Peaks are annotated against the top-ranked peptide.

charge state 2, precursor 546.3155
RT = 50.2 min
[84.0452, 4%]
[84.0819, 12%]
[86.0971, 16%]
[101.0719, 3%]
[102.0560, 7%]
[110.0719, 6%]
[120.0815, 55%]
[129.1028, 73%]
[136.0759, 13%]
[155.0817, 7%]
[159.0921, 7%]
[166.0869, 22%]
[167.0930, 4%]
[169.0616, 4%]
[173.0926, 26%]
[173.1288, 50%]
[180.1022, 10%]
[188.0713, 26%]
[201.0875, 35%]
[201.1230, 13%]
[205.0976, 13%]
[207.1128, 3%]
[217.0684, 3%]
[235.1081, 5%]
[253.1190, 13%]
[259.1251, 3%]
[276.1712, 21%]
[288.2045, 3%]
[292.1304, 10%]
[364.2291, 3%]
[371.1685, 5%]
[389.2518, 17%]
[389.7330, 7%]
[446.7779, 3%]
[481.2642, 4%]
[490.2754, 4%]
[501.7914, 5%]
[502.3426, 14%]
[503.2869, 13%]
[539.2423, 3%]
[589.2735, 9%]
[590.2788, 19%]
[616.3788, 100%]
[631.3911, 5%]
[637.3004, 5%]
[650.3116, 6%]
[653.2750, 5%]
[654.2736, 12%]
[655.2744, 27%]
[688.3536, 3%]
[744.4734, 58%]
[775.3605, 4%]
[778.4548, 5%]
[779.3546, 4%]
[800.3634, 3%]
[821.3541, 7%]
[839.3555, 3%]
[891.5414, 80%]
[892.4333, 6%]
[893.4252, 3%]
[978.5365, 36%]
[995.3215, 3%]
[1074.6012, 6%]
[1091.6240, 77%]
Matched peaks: 288.2045 y2, 389.2518 y3, 616.3788 y5, 744.4734 y6, 891.5414 y7, 201.0875 b2, 364.2291 y6-NH3^2, 501.7914 y8-H2O^2, 173.0926 a2, 1091.6240 precursor, 84.0452 immonium E-H2O, 84.0819 immonium K-NH3, 86.0971 immonium L/I, 102.0560 immonium E, 120.0815 immonium F
Sequence: AEFKNITRI [very high]
Mods: none
Precursor error: +2.7 ppm
Share of listed intensity explained: 48%
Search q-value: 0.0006
Protein match: Rab proteins geranylgeranyltransferase component A 1 (CHM, P24386)
Protein positions: 255-263
Organism: Homo sapiens
Precursor neutral mass: 1090.616 Da

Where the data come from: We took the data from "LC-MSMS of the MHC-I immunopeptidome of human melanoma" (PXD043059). The origin of the sample is Homo sapiens. Conditions of this sample: extract: MHC class I immunoprecipitated peptides. No protease was used to prepare these peptides. The mass spectrometer was orbitrap.